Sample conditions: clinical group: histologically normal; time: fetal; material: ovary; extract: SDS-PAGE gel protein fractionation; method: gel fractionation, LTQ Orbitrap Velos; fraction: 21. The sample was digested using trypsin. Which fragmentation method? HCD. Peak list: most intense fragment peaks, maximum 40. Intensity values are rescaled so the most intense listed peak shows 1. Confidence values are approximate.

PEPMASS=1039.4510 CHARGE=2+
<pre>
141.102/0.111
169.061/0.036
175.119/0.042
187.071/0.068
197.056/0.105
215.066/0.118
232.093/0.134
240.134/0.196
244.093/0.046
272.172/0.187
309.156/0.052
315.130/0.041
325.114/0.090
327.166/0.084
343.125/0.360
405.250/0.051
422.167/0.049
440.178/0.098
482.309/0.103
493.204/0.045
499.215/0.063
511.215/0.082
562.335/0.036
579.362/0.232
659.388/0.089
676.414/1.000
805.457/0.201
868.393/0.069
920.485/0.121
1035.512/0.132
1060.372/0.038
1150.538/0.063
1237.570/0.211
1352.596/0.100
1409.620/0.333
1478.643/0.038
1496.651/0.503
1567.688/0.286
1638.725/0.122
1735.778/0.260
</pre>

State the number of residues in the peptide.
Its length is 20 residues.

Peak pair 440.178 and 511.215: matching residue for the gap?
Gap: 71.037 | Match: alanine (A) | Residue mass: 71.037

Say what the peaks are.
676.414 is y(6)+, 1496.651 is y(14)+, 343.125 is b(3)+, 1409.620 is y(13)+, 1567.688 is y(15)+, 1735.778 is y(17)+, 579.362 is y(5)+, 1237.570 is y(11)+, 805.457 is y(7)+, 240.134 is PAA internal, 272.172 is y(2)+, 1035.512 is y(9)+, 1638.725 is y(16)+, 920.485 is y(8)+, 215.066 is b(2)+, 197.056 is b(2)-H2O+, 482.309 is y(4)+, 1352.596 is y(12)+, 440.178 is b(4)+, 325.114 is b(3)-H2O+, 659.388 is y(6)-NH3+, 327.166 is PAAS internal, 511.215 is b(5)+, 868.393 is y(17)++, 187.071 is a(2)+, 499.215 is PAASGD internal, 1150.538 is y(10)+, 405.250 is PPPL internal, 422.167 is b(4)-H2O+, 244.093 is DQ internal, 493.204 is b(5)-H2O+, 175.119 is y(1)+, 315.130 is a(3)+, 1478.643 is y(14)-H2O+, 562.335 is y(5)-NH3+

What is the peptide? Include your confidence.
(ac)-GDQPAASGDSDDDEPPPLPR
Confidence: near certain, 99%

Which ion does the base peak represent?
That peak, m/z 676.414, is y(6)+: the last 6 residues (PPPLPR), charge 1+.

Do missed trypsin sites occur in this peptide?
Zero.

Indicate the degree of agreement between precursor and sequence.
Calc. m/z 1039.4509, error +0.1 ppm.

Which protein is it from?
Membrane-associated progesterone receptor component 1 (PGRMC1, O00264), residues 48 to 67.